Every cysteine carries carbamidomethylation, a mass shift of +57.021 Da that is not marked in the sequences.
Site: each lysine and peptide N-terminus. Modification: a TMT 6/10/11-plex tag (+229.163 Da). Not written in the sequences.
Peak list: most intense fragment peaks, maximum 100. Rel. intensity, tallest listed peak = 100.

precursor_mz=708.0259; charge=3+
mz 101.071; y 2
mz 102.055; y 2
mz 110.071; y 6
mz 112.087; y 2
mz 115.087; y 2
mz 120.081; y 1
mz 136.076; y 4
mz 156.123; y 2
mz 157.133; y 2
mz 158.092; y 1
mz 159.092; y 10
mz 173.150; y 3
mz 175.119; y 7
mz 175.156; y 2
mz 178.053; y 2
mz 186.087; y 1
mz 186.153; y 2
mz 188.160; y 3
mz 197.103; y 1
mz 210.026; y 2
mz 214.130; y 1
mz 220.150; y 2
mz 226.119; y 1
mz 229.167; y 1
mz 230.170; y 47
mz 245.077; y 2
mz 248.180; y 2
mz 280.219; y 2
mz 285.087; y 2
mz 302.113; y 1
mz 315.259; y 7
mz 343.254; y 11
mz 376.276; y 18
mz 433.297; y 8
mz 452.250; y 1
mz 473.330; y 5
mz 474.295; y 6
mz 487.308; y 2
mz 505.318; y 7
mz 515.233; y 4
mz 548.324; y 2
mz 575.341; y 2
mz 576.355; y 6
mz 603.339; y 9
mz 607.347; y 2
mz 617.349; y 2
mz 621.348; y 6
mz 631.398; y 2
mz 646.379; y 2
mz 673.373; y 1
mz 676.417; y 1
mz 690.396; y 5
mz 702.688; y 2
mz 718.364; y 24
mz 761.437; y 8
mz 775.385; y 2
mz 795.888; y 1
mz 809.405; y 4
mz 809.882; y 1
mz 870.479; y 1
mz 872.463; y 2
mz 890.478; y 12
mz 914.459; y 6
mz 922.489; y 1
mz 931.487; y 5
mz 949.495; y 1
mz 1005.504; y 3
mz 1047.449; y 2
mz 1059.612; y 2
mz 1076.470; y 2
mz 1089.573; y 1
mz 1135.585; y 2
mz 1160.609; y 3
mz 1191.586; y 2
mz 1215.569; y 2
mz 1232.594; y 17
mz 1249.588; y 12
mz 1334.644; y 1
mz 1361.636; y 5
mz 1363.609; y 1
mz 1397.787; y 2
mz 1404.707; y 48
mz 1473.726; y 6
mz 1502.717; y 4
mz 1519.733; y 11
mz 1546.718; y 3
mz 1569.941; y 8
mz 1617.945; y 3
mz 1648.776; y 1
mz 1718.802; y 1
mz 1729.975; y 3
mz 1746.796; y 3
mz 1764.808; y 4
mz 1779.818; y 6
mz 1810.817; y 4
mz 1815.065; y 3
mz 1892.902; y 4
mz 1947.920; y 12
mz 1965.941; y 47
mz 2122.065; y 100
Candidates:
1) LMEN(+0.98)GRWDEANAEK | 99%
Chemical formula: C85[13C]8H146N22[15N]2O30S; Mass error: -0.4 ppm; Matched intensity: 65%; Measured neutral mass: 2121.056 Da
Peak annotations:
376.276,y1
505.318,y2
576.355,y3
690.396,y4
761.437,y5
890.478,y6
1005.504,y7
1191.586,y8
1404.707,y10
1519.733,y11
1648.776,y12
1779.818,y13
343.254,b1
474.295,b2
603.339,b3
718.364,b4
775.385,b5
931.487,b6
1232.594,b8
1361.636,b9
1546.718,b11
1746.796,b13
487.308,y2-H2O
673.373,y4-NH3
872.463,y6-H2O
1502.717,y11-NH3
914.459,b6-NH3
1215.569,b8-NH3
315.259,a1
575.341,a3
1718.802,a13
2122.065,prec
515.233,int. N(+0.98)GRW
102.055,imm E
112.087,imm R-NH3
159.092,imm W
230.170,cleaved tag

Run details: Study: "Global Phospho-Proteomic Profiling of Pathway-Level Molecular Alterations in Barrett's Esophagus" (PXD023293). The origin of the sample is Homo sapiens. Conditions of this sample: material: esophageal biopsy; multiplexed: Barrett's esophagus, paired adjacent normal and non-Barrett's control biopsies. Digestion protease: trypsin. Run on Q Exactive HF-X. Where isotope peaks gave a fragment's charge, it was converted to its singly charged m/z.